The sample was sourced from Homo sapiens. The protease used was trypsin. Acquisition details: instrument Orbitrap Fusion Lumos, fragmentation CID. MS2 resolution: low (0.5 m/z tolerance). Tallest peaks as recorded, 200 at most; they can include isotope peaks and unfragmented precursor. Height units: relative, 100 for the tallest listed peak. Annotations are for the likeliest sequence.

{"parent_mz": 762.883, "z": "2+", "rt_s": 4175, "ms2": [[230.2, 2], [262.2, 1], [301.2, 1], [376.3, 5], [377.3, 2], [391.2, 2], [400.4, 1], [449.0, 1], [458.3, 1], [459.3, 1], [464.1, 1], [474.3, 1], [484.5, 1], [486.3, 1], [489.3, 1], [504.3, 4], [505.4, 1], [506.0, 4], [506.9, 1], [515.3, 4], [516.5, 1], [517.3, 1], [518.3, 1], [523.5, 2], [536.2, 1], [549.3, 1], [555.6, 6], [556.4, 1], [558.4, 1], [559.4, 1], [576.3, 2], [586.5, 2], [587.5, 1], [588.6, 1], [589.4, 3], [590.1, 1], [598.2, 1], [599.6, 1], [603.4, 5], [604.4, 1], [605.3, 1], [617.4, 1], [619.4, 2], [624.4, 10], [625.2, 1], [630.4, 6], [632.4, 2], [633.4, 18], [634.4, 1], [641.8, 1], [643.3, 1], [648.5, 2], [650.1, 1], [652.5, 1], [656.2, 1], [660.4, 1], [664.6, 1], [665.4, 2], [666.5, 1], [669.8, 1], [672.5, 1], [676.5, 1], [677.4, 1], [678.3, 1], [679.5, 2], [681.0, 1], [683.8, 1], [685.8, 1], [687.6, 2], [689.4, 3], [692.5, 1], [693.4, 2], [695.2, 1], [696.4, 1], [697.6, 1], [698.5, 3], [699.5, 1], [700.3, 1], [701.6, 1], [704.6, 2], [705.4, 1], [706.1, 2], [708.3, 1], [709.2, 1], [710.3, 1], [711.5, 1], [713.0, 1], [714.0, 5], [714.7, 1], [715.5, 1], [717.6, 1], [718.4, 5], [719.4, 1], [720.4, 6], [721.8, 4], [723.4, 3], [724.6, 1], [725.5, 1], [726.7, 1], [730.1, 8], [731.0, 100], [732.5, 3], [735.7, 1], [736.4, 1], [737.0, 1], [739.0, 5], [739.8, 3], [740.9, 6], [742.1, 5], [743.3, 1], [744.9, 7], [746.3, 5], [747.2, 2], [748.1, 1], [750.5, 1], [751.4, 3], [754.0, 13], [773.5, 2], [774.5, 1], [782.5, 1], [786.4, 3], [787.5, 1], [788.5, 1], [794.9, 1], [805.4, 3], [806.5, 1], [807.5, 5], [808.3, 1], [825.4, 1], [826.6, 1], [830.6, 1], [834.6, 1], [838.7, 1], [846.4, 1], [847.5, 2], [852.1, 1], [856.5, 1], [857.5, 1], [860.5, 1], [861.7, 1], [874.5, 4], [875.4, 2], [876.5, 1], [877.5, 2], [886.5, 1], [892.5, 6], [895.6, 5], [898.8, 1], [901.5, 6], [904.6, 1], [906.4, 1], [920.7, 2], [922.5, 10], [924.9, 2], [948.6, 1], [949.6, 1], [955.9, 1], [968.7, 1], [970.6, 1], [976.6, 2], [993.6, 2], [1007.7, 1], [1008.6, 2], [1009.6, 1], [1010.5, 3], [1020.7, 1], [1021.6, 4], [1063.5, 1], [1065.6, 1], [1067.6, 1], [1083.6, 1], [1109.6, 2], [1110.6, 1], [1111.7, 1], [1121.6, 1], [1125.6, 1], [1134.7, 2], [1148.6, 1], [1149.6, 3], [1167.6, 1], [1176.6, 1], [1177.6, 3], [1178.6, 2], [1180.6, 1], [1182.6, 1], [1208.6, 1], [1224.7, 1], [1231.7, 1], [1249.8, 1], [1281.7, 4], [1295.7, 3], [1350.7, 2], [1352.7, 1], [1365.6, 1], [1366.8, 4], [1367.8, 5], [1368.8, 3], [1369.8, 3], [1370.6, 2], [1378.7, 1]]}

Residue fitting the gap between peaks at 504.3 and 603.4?
The observed gap, 99.1, agrees with the residue mass of valine (V), 99.1.

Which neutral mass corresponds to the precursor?
Subtract 1.00728 from the m/z and multiply the result by 2: 1523.751 Da.

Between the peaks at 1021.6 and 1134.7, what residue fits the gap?
Measured gap 113.1 versus residue mass 113.1: a match to leucine or isoleucine (L/I).

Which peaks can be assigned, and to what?
y1 +K[TMT6plex] 376.3; y3 +PC[Carbamidomethyl] 633.4; y4 +S 720.4; y5 +S 807.5; y6 +D 922.5; y7 +V 1021.6; y8 +L 1134.7; y9++ +E 632.4; b3 +NFE 391.2; b4 +L 504.3; b5 +V 603.4; b6 +D 718.4; b7 +S 805.4; b8 +S 892.5; b10 +PC[Carbamidomethyl] 1149.6; b8-H2O 874.5; parent-H2O++ 754.0; y1 13C 377.3; b4 13C 505.4; b5 13C 604.4; y3 13C 634.4; b6 13C 719.4; b7 13C 806.5; y5 13C 808.3

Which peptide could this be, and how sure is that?
NFELVDSSPC[Carbamidomethyl]K[TMT6plex]
Confidence in the match: confident

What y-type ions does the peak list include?
y1, y3, y4, y5, y6, y7, y8 and y9.